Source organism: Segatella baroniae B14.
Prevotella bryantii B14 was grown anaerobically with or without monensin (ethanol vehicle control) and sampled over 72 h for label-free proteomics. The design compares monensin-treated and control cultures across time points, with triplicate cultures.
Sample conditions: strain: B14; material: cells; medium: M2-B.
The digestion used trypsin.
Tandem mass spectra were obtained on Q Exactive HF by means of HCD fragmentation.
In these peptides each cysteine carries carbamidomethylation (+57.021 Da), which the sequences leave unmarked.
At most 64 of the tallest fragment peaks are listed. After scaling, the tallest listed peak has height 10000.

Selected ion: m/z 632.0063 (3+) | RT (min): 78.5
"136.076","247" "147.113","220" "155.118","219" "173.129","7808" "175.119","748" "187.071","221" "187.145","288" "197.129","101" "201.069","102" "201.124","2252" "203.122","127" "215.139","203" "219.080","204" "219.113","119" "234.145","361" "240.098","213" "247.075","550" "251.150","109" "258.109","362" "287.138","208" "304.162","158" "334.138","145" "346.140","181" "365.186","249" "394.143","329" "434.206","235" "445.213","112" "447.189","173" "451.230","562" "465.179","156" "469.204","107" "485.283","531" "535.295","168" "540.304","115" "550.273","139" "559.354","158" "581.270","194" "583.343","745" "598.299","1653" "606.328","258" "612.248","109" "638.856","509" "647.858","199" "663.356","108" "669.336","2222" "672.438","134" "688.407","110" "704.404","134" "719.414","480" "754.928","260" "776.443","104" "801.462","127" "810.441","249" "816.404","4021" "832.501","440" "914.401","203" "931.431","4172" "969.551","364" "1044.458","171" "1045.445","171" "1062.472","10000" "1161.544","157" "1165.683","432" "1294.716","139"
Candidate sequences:
* AGEQTIEPVHLLAGIMSK 0.90
Molecular formula: C83H140N22O26S | Calculated monoisotopic mass: 1893.0030 Da | Precursor error: -3.1 ppm | Share of listed intensity explained: 14% | Bonds covered: 13 of 17 | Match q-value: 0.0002 | Protein: Chaperone protein ClpB (clpB, D8DVM8) | Residues: 24-41 | Organism: Segatella baroniae | Order not fixed by the main ion series: A1-E3, P8-V9, G14-I15
Assigned peaks:
  147.113 y1
  234.145 y2
  240.098 b3-H2O
  258.109 b3
  365.186 y3
  469.204 b5-H2O
  485.283 y9^2+
  535.295 y5
  583.343 y11^2+
  606.328 y6
  638.856 y12-H2O^2+
  647.858 y12^2+
  704.404 y13^2+
  719.414 y7
  754.928 y14^2+
  810.441 y15-NH3^2+
  832.501 y8
  969.551 y9
  1165.683 y11
  1294.716 y12